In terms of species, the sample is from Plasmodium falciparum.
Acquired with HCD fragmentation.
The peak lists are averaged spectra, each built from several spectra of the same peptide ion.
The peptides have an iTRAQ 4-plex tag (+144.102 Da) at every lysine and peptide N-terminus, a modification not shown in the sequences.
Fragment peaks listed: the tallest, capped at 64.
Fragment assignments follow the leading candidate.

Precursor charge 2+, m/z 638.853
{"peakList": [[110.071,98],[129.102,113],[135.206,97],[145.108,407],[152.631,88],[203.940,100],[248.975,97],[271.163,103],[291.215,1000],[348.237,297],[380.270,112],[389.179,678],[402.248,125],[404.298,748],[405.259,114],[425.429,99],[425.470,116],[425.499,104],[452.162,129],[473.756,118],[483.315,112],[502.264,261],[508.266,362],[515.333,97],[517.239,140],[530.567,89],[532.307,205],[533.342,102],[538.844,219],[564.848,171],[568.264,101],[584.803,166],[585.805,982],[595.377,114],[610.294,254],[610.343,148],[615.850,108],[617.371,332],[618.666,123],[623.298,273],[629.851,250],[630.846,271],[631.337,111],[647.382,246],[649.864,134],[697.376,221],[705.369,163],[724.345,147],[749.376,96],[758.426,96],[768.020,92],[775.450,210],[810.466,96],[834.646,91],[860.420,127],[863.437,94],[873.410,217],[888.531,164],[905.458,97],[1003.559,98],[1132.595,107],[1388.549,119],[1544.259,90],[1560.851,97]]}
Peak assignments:
mz,ion
291.215,y1 +K
404.298,y2 +L
533.342,y3 +E
647.382,y4 +N
775.450,y5 +Q
888.531,y6 +I
1003.559,y7 +D
389.179,b2 +ED
502.264,b3 +I
873.410,b6 +QNE
515.333,y3-H2O
758.426,y5-NH3
629.851,parent-H2O(2+)
145.108,tag ion
First choice: EDIQNELK [near certain, 99%]
Mods: only the fixed ones; Formula: C49[13C]6H93N13[15N]2O19; Monoisotopic mass: 1275.6914 Da; Explained intensity: 36%; Order not shown by the fragments: none